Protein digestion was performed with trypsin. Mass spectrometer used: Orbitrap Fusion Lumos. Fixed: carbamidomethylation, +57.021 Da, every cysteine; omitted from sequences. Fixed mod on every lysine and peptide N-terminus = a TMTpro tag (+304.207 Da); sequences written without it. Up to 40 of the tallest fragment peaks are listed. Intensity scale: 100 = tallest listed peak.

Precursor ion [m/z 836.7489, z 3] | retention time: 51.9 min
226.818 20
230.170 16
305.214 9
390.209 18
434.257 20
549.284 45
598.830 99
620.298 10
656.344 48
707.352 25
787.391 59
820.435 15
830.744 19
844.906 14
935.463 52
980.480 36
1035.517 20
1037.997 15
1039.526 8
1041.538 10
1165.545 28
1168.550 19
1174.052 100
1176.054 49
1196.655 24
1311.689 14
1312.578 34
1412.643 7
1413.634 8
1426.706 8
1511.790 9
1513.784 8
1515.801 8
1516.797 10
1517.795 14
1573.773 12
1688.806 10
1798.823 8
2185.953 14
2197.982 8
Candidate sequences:
- EDGTIDFDDGSKTENTR - confident, 99%
Elemental formula: C92[13C]14H168N24[15N]4O41 | Calculated monoisotopic mass: 2507.2273 Da | Explained intensity: 62% | Precursor neutral mass: 2507.225 Da | Order not shown by the fragments: G3-T4, G10-K12, T13-E14, N15-R17
Peaks accounted for: {"305.214": "cleaved tag", "390.209": "y3", "434.257": "b1", "549.284": "b2", "598.830": "y8(2+)", "620.298": "y5", "656.344": "y9(2+)", "707.352": "b4", "787.391": "y11(2+)", "820.435": "b5", "830.744": "prec-H2O(3+)", "844.906": "y12(2+)", "935.463": "b6", "980.480": "y15(2+)", "1037.997": "y16(2+)", "1196.655": "y8", "1311.689": "y9", "1312.578": "b9", "1426.706": "y10", "1573.773": "y11", "1688.806": "y12"}